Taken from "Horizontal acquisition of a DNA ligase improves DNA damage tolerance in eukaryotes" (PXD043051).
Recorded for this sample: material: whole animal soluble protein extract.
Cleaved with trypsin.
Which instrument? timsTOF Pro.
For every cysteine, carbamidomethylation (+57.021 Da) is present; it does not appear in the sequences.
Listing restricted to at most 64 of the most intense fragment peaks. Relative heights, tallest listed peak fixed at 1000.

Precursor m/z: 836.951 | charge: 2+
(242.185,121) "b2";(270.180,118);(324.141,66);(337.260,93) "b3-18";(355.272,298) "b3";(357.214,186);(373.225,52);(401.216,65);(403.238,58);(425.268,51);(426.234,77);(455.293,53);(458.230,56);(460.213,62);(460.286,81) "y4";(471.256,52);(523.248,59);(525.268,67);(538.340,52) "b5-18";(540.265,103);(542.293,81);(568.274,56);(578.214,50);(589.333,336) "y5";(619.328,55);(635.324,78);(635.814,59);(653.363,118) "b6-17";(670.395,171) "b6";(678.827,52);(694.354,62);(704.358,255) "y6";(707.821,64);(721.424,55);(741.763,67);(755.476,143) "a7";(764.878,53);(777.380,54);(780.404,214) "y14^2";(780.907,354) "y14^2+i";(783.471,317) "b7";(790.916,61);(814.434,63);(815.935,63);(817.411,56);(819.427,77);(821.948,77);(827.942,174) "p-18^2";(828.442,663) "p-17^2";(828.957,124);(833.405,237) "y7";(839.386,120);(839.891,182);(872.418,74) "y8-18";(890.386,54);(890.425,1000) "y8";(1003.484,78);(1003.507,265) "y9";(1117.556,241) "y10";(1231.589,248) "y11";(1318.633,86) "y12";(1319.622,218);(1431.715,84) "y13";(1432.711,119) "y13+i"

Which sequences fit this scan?
IKLSNNLGEDEATLR
Confidence: 99%